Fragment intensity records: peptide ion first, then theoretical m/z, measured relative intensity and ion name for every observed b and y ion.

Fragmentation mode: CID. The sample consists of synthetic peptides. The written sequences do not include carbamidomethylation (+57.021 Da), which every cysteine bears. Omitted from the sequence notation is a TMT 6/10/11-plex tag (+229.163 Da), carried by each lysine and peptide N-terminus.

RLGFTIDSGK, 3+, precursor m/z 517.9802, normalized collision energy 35
188.642; 1.0% "y1++" / 193.639; 3.0% "b1++" / 260.668; 1.0% "y3++" /
278.692; 3.0% "b3++" / 352.226; 5.0% "b4++" / 376.276; 16.0% "y1" /
386.271; 4.0% "b1" / 402.750; 40.0% "b5++" / 433.297; 37.0% "y2" /
459.292; 29.0% "b6++" / 499.355; 10.0% "b2" / 520.329; 100.0% "y3" /
556.377; 1.0% "b3" / 560.322; 12.0% "b8++" / 588.832; 4.0% "b9++" /
635.356; 65.0% "y4" / 703.445; 3.0% "b4" / 748.440; 11.0% "y5" /
804.493; 8.0% "b5" / 849.488; 2.0% "y6" / 917.577; 4.0% "b6" /
1032.604; 6.0% "b7"

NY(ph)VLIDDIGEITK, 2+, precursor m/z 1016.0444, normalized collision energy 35
344.213; 12.0% "b1" / 376.276; 69.0% "y1" / 445.281; 2.0% "y6++" /
477.323; 22.0% "y2" / 502.795; 2.0% "y7++" / 560.308; 8.0% "y8++" /
587.243; 27.0% "b2" / 590.407; 24.0% "y3" / 616.850; 5.0% "y9++" /
673.392; 20.0% "y10++" / 686.311; 34.0% "b3" / 719.450; 16.0% "y4" /
776.472; 40.0% "y5" / 799.395; 49.0% "b4" / 844.441; 12.0% "y12++" /
889.556; 100.0% "y6" / 912.479; 83.0% "b5" / 1004.583; 57.0% "y7" /
1027.506; 65.0% "b6" / 1119.609; 51.0% "y8" / 1142.533; 84.0% "b7" /
1232.694; 34.0% "y9" / 1255.617; 26.0% "b8" / 1312.639; 15.0% "b9" /
1345.778; 30.0% "y10" / 1441.681; 26.0% "b10" / 1444.846; 22.0% "y11" /
1554.765; 15.0% "b11" / 1655.813; 18.0% "b12" / 1687.876; 8.0% "y12"

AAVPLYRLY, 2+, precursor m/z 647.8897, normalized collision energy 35
295.165; 3.0% "y2" / 301.207; 21.0% "b1" / 372.244; 48.0% "b2" /
451.266; 3.0% "y3" / 471.313; 81.0% "b3" / 500.811; 100.0% "b7++" /
557.353; 19.0% "b8++" / 568.366; 3.0% "b4" / 614.330; 3.0% "y4" /
681.450; 36.0% "b5" / 727.414; 2.0% "y5" / 824.466; 76.0% "y6" /
844.513; 12.0% "b6" / 923.535; 15.0% "y7" / 994.572; 25.0% "y8"

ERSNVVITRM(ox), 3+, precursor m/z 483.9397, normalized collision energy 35
359.213; 50.0% "b1" / 457.766; 50.0% "b6++" / 514.309; 50.0% "b7++" /
536.286; 50.0% "y4" / 564.832; 100.0% "b8++" / 635.354; 50.0% "y5"

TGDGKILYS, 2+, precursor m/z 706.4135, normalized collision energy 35
331.218; 4.0% "b1" / 388.239; 2.0% "b2" / 459.276; 19.0% "b5++" /
503.266; 69.0% "b3" / 515.818; 36.0% "b6++" / 560.288; 2.0% "b4" /
572.361; 100.0% "b7++" / 653.892; 83.0% "b8++" / 852.539; 2.0% "y5" /
909.561; 62.0% "y6" / 917.546; 2.0% "b5" / 1024.588; 2.0% "y7" /
1030.630; 1.0% "b6" / 1081.609; 8.0% "y8"

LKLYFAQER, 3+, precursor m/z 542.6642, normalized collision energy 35
175.119; 15.0% "y1" / 252.132; 2.0% "y4++" / 304.162; 2.0% "y2" /
343.254; 8.0% "b1" / 350.760; 26.0% "b2++" / 407.302; 26.0% "b3++" /
432.220; 3.0% "y3" / 488.833; 42.0% "b4++" / 503.257; 9.0% "y4" /
562.368; 55.0% "b5++" / 597.886; 61.0% "b6++" / 642.369; 40.0% "y8++" /
650.326; 22.0% "y5" / 661.915; 80.0% "b7++" / 700.512; 2.0% "b2" /
726.437; 100.0% "b8++" / 813.596; 17.0% "b3" / 926.473; 9.0% "y7" /
976.660; 2.0% "b4" / 1123.728; 1.0% "b5" / 1194.765; 2.0% "b6"